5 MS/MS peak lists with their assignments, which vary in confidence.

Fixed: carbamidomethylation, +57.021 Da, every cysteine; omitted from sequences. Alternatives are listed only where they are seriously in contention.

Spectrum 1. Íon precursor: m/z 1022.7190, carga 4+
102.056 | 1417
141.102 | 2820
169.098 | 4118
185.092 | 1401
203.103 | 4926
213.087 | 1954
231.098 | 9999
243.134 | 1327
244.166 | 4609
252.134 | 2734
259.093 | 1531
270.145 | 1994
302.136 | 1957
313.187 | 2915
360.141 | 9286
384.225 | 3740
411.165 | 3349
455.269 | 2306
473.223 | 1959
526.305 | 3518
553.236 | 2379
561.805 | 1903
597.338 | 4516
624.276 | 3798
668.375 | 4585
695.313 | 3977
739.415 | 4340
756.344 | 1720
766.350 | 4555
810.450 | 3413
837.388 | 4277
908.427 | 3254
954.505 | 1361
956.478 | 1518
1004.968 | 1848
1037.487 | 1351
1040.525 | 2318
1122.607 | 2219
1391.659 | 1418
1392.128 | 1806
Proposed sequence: TEEIETAPAPEPEAERRPS[+79.9663]PAAATAEPATEAAAAAAAS[+79.9663]PK (confidence 0.55); alternatively TEEIET[+79.9663]APAPEPEAERRPSPAAATAEPATEAAAAAAAS[+79.9663]PK (confidence 0.25); alternatively TEEIETAPAPEPEAERRPSPAAAT[+79.9663]AEPATEAAAAAAAS[+79.9663]PK (confidence 0.05)
Positional isomers that this scan does not fully resolve.
Peak annotations (first sequence): 102.056 [imm(E)]; 141.102 [int. AP-CO]; 169.098 [int. AP]; 203.103 [a2+]; 213.087 [b2-H2O+]; 231.098 [b2+]; 243.134 [int. EI]; 244.166 [y2+]; 252.134 [int. TAP-H2O]; 259.093 [int. EE]; 270.145 [int. TAP]; 302.136 [int. ETA]; 313.187 [y3-H3PO4+]; 360.141 [b3+]; 384.225 [y4-H3PO4+]; 411.165 [y3+]; 473.223 [b4+]; 526.305 [y6-H3PO4+]; 553.236 [y5+]; 597.338 [y7-H3PO4+]; 624.276 [y6+]; 668.375 [y8-H3PO4+]; 695.313 [y7+]; 739.415 [y9-H3PO4+]; 756.344 [b7-H2O+]; 766.350 [y8+]; 810.450 [y10-H3PO4+]; 837.388 [y9+]; 908.427 [y10+]

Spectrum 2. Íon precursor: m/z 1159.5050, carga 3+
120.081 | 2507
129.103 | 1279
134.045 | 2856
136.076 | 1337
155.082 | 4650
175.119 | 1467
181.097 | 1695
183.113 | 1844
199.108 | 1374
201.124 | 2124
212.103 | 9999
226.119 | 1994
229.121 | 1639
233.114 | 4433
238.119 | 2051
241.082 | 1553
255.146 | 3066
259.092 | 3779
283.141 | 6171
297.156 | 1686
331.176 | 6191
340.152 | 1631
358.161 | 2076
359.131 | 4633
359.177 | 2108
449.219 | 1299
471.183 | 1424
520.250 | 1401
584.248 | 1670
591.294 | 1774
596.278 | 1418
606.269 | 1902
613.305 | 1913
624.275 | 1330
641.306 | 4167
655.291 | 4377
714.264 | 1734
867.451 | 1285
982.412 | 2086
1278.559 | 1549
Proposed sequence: FYGAGGAPGGM[+15.9949]PGAAPGGFPGGAPGSNDNEGPTVEEVD (confidence 0.60); alternatively something else (confidence 0.40)
Peak annotations: 120.081 [imm(F)]; 134.045 [y1+]; 136.076 [imm(Y)]; 212.103 [int. PGG]; 226.119 [int. GAP]; 233.114 [y2+]; 283.141 [a2+]; 297.156 [int. PGAA]; 340.152 [int. VEE-H2O]; 358.161 [int. VEE]; 471.183 [int. PGSND]; 606.269 [b7-H2O+]; 624.275 [b7+]; 982.412 [b11+]; 1278.559 [b15+]

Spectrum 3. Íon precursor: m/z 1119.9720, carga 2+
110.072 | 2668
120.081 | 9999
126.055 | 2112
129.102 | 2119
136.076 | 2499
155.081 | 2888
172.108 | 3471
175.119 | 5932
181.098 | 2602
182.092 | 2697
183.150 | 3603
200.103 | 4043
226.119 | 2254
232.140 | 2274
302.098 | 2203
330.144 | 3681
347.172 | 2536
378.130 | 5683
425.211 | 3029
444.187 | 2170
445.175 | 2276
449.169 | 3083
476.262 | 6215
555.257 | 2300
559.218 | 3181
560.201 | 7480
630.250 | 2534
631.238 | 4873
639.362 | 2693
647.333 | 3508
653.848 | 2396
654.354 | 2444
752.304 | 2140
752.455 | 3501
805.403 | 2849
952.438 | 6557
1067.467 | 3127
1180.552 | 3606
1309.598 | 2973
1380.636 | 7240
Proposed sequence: QAFDDAIAELDSLS[+79.9663]EESYR (confidence 0.65); alternatively QAFDDAIAELDS[+79.9663]LSEESYR (confidence 0.30)
Positional isomers that this scan does not fully resolve.
Peak annotations (first sequence): 120.081 [imm(F)]; 136.076 [imm(Y)]; 172.108 [a2+]; 175.119 [y1+]; 182.092 [b2-H2O+]; 200.103 [b2+]; 302.098 [int. DDA]; 330.144 [b3-NH3+]; 347.172 [b3+]; 378.130 [int. FDD]; 425.211 [y3+]; 444.187 [b4-H2O+]; 445.175 [b4-NH3+]; 449.169 [int. AFDD]; 559.218 [b5-H2O+]; 560.201 [b5-NH3+]; 630.250 [b6-H2O+]; 631.238 [b6-NH3+]; 952.438 [y8-H3PO4+]; 1067.467 [y9-H3PO4+]; 1180.552 [y10-H3PO4+]; 1309.598 [y11-H3PO4+]; 1380.636 [y12-H3PO4+]

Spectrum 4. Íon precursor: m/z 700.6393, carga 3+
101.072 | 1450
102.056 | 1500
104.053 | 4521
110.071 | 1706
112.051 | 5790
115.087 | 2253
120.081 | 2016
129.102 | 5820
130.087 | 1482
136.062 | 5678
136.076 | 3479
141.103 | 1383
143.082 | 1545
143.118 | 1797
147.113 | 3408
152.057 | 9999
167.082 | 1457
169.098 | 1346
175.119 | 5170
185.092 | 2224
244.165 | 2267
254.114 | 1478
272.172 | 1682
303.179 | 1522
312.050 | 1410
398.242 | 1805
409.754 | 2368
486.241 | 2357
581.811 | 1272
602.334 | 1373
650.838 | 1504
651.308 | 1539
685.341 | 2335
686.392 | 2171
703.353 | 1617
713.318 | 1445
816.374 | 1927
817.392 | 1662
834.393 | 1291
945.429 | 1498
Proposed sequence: AANCGGVAVSGLEMAQNS[+79.9663]QR (confidence 0.50); alternatively AANCGGVAVS[+79.9663]GLEMAQNSQR (confidence 0.20); alternatively something else (confidence 0.30)
Positional isomers that this scan does not fully resolve.
Peak annotations (first sequence): 101.072 [imm(Q)]; 102.056 [imm(E)]; 104.053 [imm(M)]; 115.087 [a2+]; 143.082 [b2+]; 175.119 [y1+]; 303.179 [y2+]; 486.241 [y4-H3PO4+]; 651.308 [y12-H3PO4++]; 685.341 [y6-H3PO4+]; 816.374 [y7-H3PO4+]; 945.429 [y8-H3PO4+]

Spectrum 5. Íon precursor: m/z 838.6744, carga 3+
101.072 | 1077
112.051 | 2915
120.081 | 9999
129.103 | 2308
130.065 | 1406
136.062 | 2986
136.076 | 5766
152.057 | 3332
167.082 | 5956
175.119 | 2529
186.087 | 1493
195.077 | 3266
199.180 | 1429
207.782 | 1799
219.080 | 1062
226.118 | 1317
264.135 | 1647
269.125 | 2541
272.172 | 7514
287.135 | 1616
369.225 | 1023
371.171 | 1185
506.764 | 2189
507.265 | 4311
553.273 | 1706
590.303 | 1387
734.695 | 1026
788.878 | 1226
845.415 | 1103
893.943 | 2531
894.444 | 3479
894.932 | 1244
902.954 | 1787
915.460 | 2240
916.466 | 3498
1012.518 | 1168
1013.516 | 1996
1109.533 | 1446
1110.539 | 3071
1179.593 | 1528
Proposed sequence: none found

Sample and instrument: Sample origin: Neurospora crassa. The proteins had been digested by trypsin. Note that the instrument was Q Exactive.